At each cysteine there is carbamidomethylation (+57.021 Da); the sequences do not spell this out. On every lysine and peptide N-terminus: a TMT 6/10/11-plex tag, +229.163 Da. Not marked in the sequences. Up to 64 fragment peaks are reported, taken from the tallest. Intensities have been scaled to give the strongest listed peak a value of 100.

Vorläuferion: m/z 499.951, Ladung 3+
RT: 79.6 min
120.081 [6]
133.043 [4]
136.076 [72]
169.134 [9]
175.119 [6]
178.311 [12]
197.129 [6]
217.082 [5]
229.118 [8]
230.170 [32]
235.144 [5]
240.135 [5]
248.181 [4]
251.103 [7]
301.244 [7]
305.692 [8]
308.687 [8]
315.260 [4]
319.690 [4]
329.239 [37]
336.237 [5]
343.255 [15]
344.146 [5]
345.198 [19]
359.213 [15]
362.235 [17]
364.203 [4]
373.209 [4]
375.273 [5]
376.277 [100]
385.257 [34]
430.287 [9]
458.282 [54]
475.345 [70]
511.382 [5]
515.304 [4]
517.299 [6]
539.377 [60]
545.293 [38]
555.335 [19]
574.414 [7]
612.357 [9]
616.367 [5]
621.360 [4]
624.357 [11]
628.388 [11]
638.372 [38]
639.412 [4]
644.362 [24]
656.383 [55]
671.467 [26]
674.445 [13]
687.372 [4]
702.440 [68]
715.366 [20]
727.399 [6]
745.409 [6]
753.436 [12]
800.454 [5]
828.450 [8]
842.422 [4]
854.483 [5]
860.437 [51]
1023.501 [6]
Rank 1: EWVTDYVK
Assignment confidence: 0.99
Modified residues: only the fixed ones | Monoisotopic mass: 1496.8281 Da | Explained intensity: 40% | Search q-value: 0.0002 | Residues the ladder does not order: none
Fragment assignments:
* 376.277 = y1
* 475.345 = y2
* 753.436 = y4
* 854.483 = y5
* 359.213 = b1
* 545.293 = b2
* 644.362 = b3
* 745.409 = b4
* 860.437 = b5
* 1023.501 = b6
* 727.399 = b4-H2O
* 842.422 = b5-H2O
* 517.299 = a2
* 616.367 = a3
* 136.076 = imm(Y)
* 230.170 = cleaved tag

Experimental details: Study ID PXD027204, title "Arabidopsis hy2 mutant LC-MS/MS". The sample derives from Arabidopsis thaliana. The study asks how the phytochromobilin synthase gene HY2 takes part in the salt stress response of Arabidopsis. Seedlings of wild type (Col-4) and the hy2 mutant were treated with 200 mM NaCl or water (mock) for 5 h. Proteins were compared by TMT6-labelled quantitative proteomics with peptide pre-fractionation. Proteins were digested with trypsin. Acquisition: HCD on Orbitrap Fusion Lumos.